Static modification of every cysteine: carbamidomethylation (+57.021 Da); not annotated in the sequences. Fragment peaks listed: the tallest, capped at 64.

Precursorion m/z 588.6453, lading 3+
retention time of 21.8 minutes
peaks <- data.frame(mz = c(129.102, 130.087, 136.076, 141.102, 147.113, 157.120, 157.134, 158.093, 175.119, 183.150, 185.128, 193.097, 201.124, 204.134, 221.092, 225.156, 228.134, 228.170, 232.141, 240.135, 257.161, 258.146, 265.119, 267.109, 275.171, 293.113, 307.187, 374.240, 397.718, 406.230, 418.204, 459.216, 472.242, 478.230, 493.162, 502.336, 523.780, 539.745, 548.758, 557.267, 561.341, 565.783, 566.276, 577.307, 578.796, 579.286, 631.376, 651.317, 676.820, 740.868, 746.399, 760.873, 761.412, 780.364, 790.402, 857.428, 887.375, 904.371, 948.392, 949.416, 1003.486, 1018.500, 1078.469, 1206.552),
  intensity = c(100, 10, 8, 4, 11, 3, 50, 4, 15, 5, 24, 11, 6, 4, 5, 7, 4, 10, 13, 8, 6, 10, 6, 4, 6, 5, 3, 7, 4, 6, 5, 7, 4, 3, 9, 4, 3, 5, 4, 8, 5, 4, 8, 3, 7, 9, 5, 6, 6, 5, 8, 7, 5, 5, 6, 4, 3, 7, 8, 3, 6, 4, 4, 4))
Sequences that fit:
1. AIVKGYEEQDEKVQK	0.99
PTMs: none; Mass error: +2.2 ppm; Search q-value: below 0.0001; Source protein: DNA-directed RNA polymerase subunit beta' (rpoC, A0ABY6I9X6); Residues: 739-753; Taxon: Streptomyces peucetius; Measured neutral mass: 1762.914 Da
Annotation: {"y1+": 147.113, "y2+": 275.171, "y3+": 374.240, "y4+": 502.336, "y5+": 631.376, "y6+": 746.399, "y11++": 676.820, "y12++": 740.868, "y13++": 790.402, "b2+": 185.128, "b7+": 761.412, "y1-H2O+": 129.102, "y1-NH3+": 130.087, "y2-H2O+": 257.161, "y2-NH3+": 258.146, "y5-H2O++": 307.187, "y7-NH3+": 857.428, "a2+": 157.134, "int DEKV": 472.242, "int KGYE": 478.230, "Imm-Y": 136.076}

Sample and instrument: In terms of species, the sample is from Streptomyces peucetius subsp. caesius. Peptides were produced with trypsin as the protease. Fragmentation by HCD; spectra measured on Q Exactive HF.